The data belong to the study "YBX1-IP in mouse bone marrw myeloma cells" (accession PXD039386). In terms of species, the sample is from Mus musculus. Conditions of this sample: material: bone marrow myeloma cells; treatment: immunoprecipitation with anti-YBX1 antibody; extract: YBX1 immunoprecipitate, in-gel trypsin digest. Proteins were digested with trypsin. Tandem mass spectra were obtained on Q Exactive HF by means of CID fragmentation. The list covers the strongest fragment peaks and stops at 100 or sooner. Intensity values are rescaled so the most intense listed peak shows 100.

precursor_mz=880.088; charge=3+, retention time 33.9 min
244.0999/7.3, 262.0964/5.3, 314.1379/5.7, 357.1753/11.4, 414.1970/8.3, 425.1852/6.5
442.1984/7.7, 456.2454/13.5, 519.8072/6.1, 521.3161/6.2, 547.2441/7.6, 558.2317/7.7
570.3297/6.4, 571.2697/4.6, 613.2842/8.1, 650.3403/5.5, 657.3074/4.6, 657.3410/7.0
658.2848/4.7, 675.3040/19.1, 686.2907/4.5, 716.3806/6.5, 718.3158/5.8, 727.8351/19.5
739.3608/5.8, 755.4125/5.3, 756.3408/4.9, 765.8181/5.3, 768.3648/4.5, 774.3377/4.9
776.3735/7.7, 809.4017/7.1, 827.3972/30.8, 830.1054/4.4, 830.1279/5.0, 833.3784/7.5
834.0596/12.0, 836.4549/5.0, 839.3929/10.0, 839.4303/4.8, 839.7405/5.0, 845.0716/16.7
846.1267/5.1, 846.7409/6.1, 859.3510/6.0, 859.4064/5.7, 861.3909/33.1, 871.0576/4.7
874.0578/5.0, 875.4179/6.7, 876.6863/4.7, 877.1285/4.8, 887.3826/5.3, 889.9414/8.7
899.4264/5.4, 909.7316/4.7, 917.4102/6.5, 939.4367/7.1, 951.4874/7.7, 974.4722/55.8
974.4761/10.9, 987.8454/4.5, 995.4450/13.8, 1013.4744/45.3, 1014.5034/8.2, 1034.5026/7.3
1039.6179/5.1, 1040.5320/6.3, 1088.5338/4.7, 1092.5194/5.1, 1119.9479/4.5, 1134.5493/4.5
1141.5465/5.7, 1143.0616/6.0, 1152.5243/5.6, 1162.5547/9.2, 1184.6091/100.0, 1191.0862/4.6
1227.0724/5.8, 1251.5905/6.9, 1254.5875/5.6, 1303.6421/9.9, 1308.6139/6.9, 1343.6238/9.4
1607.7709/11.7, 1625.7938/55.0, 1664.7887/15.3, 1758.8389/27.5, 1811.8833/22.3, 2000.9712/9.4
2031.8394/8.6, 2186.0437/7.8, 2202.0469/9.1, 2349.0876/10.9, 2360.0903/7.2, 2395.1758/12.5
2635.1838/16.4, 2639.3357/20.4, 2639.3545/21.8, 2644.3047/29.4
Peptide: DQIVDQQWPESQPIIWQNEER (high, 99%)
Modifications: none; Monoisotopic mass: 2637.2459 Da; Explained intensity: 45%; Cleavages seen: 11 of 20; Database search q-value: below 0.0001; From protein: Leucine-rich repeat and calponin homology domain-containing protein 2 (Lrch2, Q3UMG5); Location: 541-561; Species: Mus musculus; Measured neutral mass: 2637.242 Da
Fragment ions:
m/z 314.1379: internal-PES
m/z 357.1753: b3
m/z 456.2454: b4
m/z 547.2441: y4
m/z 558.2317: internal-DQQW
m/z 571.2697: b5
m/z 657.3074: y5-H2O
m/z 658.2848: y5-NH3
m/z 675.3040: y5
m/z 827.3972: b7
m/z 861.3909: y6
m/z 974.4722: y7
m/z 995.4450: b8-H2O
m/z 1013.4744: b8
m/z 1034.5026: y16^2
m/z 1092.5194: b9-H2O
m/z 1141.5465: y18^2
m/z 1184.6091: y9
m/z 1607.7709: y13-H2O
m/z 1625.7938: y13
m/z 1664.7887: b14
m/z 1811.8833: y14
m/z 2395.1758: y19